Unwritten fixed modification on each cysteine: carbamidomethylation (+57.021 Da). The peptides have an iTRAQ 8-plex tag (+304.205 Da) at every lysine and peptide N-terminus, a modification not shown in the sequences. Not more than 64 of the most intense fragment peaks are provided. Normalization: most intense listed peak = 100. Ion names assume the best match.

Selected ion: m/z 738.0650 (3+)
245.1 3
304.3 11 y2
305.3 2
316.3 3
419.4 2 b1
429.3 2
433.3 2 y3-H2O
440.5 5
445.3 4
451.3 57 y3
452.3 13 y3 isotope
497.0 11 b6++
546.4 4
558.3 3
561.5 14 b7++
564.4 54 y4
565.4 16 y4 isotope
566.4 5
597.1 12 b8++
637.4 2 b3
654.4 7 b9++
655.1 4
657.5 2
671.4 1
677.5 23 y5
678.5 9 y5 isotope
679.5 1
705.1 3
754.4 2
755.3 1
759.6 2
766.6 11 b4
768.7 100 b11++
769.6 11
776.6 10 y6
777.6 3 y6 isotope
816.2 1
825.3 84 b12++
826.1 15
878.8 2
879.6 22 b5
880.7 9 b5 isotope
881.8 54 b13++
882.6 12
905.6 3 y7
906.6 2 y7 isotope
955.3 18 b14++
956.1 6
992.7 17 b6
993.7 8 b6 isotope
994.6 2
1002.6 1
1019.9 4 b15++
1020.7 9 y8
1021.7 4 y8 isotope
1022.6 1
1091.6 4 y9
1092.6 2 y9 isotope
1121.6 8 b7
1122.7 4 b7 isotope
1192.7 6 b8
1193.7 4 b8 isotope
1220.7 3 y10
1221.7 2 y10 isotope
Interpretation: NFAEIIEADEVLLFER - firm, 99%
Molecular formula: C94[13C]7H158N23[15N]O31; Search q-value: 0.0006; Source protein: Ras-related GTP-binding protein B (RragB, Q63487); Position in protein: 254-269; Order taken from the database: F2-A3

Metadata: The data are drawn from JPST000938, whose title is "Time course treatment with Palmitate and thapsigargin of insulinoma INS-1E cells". Material from Rattus rattus was analysed. Recorded for this sample: material: INS-1E insulinoma cells; strain: INS-1E. Digested with trypsin. Fragment spectra were generated by CID and measured on LTQ Orbitrap Velos. Fragment masses are of low resolution, good to about 0.5 m/z.